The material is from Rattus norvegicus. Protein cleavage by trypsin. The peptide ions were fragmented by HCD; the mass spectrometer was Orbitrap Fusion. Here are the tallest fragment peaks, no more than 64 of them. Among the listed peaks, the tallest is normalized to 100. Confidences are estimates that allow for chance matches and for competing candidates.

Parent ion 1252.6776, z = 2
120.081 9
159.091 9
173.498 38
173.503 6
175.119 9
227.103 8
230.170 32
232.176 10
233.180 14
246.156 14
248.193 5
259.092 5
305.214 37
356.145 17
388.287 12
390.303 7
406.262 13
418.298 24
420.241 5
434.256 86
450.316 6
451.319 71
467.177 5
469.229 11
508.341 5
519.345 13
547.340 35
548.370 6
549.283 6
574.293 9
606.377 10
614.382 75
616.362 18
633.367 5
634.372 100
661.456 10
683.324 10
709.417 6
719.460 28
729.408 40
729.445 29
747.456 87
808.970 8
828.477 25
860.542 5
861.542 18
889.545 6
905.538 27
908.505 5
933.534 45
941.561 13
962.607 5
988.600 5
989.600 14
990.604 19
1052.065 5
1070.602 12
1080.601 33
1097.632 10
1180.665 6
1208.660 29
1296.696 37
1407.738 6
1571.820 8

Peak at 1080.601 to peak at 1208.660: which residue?
gap=128.059; residue=glutamine (Q); residue mass=128.059

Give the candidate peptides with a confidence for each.
(tmtpro)-EISLWFQPEELVDYK(tmtpro)
Match confidence: firm, 99%
Competing matches: n/a

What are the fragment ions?
451.319 -> y1, 614.382 -> y2, 729.408 -> y3, 828.477 -> y4, 941.561 -> y5, 1070.602 -> y6, 1296.696 -> y8, 1571.820 -> y10, 434.256 -> b1, 547.340 -> b2, 634.372 -> b3, 747.456 -> b4, 933.534 -> b5, 1080.601 -> b6, 1208.660 -> b7, 1407.738 -> y9-NH3, 616.362 -> b3-H2O, 729.445 -> b4-H2O, 406.262 -> a1, 519.345 -> a2, 606.377 -> a3, 719.460 -> a4, 905.538 -> a5, 1180.665 -> a7, 227.103 -> internal-PE, 259.092 -> internal-EE, 356.145 -> internal-PEE, 469.229 -> internal-PEEL, 683.324 -> internal-PEELVD, 120.081 -> imm. F, 159.091 -> imm. W, 305.214 -> cleaved tag

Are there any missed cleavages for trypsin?
Missed sites: 0.

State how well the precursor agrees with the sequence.
Error in ppm: -3.6 (calculated m/z 1252.6821).

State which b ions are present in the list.
b1, b2, b3, b4, b5, b6 and b7.

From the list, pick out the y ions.
y1, y2, y3, y4, y5, y6, y8 and y10.